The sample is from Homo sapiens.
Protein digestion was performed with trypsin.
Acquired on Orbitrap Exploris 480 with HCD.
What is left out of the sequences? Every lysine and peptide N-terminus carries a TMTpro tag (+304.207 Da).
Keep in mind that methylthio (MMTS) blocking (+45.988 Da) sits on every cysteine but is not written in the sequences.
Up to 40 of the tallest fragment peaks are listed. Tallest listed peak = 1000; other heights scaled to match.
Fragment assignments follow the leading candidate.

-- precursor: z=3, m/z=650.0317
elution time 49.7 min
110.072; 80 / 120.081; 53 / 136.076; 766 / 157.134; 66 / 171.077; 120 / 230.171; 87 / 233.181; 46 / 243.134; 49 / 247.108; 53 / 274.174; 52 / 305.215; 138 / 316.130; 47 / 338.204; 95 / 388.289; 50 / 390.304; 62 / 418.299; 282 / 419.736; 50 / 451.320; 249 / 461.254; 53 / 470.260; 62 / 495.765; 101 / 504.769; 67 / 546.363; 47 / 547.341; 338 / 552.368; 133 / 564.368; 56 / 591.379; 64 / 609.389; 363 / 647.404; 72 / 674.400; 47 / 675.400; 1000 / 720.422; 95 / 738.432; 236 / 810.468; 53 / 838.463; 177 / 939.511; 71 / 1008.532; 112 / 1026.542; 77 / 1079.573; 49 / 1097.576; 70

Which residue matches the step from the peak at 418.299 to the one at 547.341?
The residue mass of glutamate (E) is 129.043, which matches the gap of 129.042.

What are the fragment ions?
451.320 is y1 +K | 552.368 is y2 +T | 609.389 is y3 +G | 738.432 is y4 +E | 418.299 is b1 +L | 547.341 is b2 +E | 675.400 is b3 +Q | 838.463 is b4 +Y | 939.511 is b5 +T | 1026.542 is b6 +S | 1097.576 is b7 +A | 591.379 is y3-H2O | 720.422 is y4-H2O | 1008.532 is b6-H2O | 1079.573 is b7-H2O | 390.304 is a1 | 647.404 is a3 | 810.468 is a4 | 243.134 is internal IE | 136.076 is immonium Y | 305.215 is whole tag

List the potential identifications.
LEQYTSAIEGTK
Chance of being right: 99%

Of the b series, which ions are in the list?
b1, b2, b3, b4, b5, b6 and b7.

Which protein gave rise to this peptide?
Caldesmon (CALD1, Q05682), residues 679 to 690.

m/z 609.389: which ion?
The signal at m/z 609.389 corresponds to y3, namely the last 3 residues (GTK), charge 1+.

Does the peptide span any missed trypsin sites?
No site was missed.